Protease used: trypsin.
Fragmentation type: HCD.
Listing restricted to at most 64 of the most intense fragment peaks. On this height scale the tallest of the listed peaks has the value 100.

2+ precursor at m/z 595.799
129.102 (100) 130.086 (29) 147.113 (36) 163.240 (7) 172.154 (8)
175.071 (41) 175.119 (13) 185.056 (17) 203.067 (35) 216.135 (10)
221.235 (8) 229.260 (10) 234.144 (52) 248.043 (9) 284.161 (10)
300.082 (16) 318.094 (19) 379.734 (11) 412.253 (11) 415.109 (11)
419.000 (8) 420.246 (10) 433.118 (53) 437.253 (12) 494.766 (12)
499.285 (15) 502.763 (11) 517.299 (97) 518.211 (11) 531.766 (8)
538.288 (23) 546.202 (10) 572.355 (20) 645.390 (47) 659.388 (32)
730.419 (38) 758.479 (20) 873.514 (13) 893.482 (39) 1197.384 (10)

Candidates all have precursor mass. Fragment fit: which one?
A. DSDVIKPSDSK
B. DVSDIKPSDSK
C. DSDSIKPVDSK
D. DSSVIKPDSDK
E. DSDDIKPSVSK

E fits best.

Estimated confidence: 99%
Annotated peaks: y1-18 at 129.102; y1-17 at 130.086; y1 at 147.113; a2 at 175.071; b2-18 at 185.056; b2 at 203.067; y2-18 at 216.135; y2 at 234.144; PSV internal at 284.161; b3-18 at 300.082; b3 at 318.094; KPSV internal at 412.253; b4-18 at 415.109; y4 at 420.246; b4 at 433.118; y8^2 at 437.253; y9^2 at 494.766; y5-18 at 499.285; y5 at 517.299; a5 at 518.211; y10^2 at 538.288; b5 at 546.202; y6 at 645.390; y7 at 758.479; y8 at 873.514